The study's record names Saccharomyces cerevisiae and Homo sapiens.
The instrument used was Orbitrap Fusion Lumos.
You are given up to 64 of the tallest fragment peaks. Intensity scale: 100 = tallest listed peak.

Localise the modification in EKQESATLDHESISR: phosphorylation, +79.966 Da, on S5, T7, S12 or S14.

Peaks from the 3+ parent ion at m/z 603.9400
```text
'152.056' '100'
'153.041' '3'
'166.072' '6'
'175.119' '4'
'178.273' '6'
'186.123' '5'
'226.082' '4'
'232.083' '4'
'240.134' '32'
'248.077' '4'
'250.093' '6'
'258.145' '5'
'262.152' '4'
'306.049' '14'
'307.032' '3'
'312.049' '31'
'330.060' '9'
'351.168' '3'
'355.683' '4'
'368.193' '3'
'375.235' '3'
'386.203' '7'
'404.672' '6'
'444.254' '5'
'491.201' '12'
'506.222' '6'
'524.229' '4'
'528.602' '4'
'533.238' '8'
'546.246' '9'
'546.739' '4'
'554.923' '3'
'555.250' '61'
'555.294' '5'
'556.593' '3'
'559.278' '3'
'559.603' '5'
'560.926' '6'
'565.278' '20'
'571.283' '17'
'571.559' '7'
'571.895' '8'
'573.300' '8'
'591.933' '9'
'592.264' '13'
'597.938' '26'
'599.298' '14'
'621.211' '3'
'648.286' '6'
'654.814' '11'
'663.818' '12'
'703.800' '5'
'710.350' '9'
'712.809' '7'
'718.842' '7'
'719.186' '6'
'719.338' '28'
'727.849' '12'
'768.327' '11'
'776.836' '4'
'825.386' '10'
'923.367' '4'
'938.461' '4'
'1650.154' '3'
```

Placement on S12 fits y2 at 262.152 and y3 at 375.235; placement on S14 does not. S12 fits y6^2 at 404.672 and y7 at 923.367; the alternative, T7, fails to. Localization to S12 is in line with y6^2 at 404.672 and y7 at 923.367; localization to S5 is not. Result: site S12, EKQESATLDHES[+79.9663]ISR.

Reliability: confident
Explained peaks: 175.119 (y1) | 240.134 (b2-H2O) | 258.145 (b2) | 262.152 (y2) | 355.683 (y6-H3PO4^2) | 368.193 (b3-H2O) | 375.235 (y3) | 386.203 (b3) | 404.672 (y6^2) | 444.254 (y4-H3PO4) | 524.229 (y4-H2O) | 560.926 (y14^3) | 571.283 (p-H3PO4^3) | 573.300 (y5-H3PO4) | 597.938 (p-H2O^3) | 599.298 (y11-H3PO4^2) | 648.286 (y11^2) | 663.818 (y12-H3PO4^2) | 703.800 (y12-H2O^2) | 712.809 (y12^2) | 727.849 (y13-H3PO4^2) | 768.327 (y13-NH3^2) | 776.836 (y13^2) | 825.386 (y7-H3PO4) | 923.367 (y7) | 938.461 (y8-H3PO4)